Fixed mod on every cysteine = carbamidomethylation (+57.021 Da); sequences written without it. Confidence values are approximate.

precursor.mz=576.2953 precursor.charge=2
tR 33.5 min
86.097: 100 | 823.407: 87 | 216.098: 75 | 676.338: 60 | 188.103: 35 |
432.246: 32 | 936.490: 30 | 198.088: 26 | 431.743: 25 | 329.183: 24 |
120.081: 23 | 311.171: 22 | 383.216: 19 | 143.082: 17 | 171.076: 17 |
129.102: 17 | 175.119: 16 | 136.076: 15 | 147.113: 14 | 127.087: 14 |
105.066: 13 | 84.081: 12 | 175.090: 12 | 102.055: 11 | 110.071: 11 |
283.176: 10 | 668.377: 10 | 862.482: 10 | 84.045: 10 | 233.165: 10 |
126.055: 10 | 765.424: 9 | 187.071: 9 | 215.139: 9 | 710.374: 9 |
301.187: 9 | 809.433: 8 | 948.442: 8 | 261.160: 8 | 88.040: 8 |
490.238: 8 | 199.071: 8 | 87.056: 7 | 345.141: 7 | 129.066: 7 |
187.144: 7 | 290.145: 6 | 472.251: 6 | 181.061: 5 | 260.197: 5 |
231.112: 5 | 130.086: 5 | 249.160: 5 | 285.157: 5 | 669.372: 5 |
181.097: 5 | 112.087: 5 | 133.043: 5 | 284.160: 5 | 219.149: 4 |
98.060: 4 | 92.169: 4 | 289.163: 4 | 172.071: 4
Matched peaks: 86.097 is imm. L/I, 87.056 is a1, 112.087 is imm. R-NH3, 120.081 is imm. F, 175.119 is y1, 187.144 is int. TL-CO, 188.103 is a2, 198.088 is b2-H2O, 199.071 is b2-NH3, 215.139 is int. TL, 216.098 is b2, 233.165 is int. LF-CO, 261.160 is int. LF, 301.187 is a3, 311.171 is b3-H2O, 329.183 is b3, 490.238 is y4, 676.338 is y6, 823.407 is y7, 936.490 is y8
Candidate sequences:
#1 NTLFVSNNSR | very strong
Calculated mass: 1150.5731 Da; Precursor error: +2.6 ppm; Share of listed intensity explained: 57%; Backbone bonds with an ion: 5 of 9; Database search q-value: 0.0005; Protein match: Chronophin (Pdxp, P60487); Organism: Mus musculus

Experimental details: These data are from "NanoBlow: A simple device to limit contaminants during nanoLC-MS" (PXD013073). The specimen is from Mus musculus. Sample conditions: material: brain tryptic digest; dose: 100 ng peptide injected. The enzyme used for digestion was trypsin. Fragmentation was carried out by HCD, with Q Exactive as the instrument.